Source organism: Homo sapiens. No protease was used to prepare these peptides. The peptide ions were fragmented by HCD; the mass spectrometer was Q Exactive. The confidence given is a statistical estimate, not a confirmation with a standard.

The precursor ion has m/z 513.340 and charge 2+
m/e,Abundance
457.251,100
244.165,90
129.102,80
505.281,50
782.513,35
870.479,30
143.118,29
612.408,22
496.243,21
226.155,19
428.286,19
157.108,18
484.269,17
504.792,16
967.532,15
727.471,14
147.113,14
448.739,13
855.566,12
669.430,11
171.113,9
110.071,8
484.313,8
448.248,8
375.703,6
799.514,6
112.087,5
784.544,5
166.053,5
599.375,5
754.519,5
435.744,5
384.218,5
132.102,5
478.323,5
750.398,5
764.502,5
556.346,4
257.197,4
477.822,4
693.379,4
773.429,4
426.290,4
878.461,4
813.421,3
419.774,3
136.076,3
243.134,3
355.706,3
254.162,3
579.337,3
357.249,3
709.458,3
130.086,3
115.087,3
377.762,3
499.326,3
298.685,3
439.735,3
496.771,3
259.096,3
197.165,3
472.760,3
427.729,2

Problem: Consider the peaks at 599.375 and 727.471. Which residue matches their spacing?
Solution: The spacing of 128.096 matches lysine (K), whose residue mass is 128.095.

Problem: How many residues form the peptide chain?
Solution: 9 residues.

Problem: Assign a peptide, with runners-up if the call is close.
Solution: AVKKELIPK (confidence 99%)

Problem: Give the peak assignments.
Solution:
147.113,y1
244.165,y2
357.249,y3
599.375,y5
727.471,y6
855.566,y7
428.286,y7++
477.822,y8++
171.113,b2
556.346,b5
669.430,b6
782.513,b7
129.102,y1-H2O
130.086,y1-NH3
226.155,y2-H2O
709.458,y6-H2O
419.774,y7-NH3++
764.502,b7-H2O
143.118,a2
754.519,a7
484.313,internal KELI
499.326,internal KKEL

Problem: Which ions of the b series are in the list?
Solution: b2, b5, b6 and b7.

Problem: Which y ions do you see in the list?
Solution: y1, y2, y3, y5, y6, y7 and y8.